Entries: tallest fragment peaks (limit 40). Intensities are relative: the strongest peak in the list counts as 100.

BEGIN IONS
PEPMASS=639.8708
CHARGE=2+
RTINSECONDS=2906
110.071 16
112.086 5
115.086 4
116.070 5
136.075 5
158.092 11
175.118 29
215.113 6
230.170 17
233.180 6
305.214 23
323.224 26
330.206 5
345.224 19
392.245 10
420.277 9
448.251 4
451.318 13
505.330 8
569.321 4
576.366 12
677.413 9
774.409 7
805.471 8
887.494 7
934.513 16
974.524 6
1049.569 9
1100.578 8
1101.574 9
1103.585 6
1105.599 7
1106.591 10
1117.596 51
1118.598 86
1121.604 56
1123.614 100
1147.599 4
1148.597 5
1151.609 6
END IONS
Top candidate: [TMTpro]-SLATQELGR
Estimated probability: 99%
Other contenders: nothing close
Chemical formula: C48[13C]7H96N14[15N]2O18 | Calculated monoisotopic mass: 1277.7264 Da | Mass error: +0.5 ppm | Intensity explained: 26% | Bonds covered: 7 of 8 | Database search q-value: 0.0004 | Stretches of unproven order: L7-G8
Peak annotations: 112.086 Imm-R-NH3, 158.092 y1-NH3, 175.118 y1, 215.113 y2-NH3, 305.214 tag ion, 345.224 y3, 392.245 b1, 505.330 b2, 576.366 b3, 677.413 b4, 774.409 y7, 805.471 b5, 887.494 y8, 934.513 b6

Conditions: Sample origin: Homo sapiens. Protein digestion was performed with trypsin. Setup: Orbitrap Exploris 480, HCD.